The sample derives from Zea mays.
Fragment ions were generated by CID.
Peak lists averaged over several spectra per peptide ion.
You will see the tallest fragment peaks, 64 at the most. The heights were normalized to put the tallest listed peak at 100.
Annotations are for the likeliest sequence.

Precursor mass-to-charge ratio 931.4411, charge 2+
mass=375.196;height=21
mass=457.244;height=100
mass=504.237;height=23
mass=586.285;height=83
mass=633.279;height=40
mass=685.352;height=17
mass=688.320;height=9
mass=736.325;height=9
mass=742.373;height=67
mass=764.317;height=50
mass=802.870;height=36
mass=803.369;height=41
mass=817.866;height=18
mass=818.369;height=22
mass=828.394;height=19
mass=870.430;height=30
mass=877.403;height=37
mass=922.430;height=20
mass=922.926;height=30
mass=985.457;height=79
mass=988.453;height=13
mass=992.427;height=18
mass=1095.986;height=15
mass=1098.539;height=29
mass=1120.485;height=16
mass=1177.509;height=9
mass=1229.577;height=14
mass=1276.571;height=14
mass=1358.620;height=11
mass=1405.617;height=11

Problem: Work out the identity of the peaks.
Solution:
y4	457.24
y5	586.29
y6	685.35
y7	742.37
y8	870.43
y9	985.46
y10	1098.54
y11	1229.58
y12	1358.62
y14^2	817.87
b3	375.20
b4	504.24
b5	633.28
b6	764.32
b7	877.40
b8	992.43
b9	1120.49
b10	1177.51
b11	1276.57
b12	1405.62
a6	736.33
parent-18^2	922.43
y14^2 13C	818.37
parent-18^2 13C	922.93

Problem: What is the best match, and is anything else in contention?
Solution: NLFEEMIDQGVEPNAR
Confidence: 99%

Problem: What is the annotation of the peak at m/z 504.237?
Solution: Peak at m/z 504.237, assigned b4: the first 4 residues (NLFE), charge 1+.

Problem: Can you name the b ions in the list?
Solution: b3, b4, b5, b6, b7, b8, b9, b10, b11 and b12.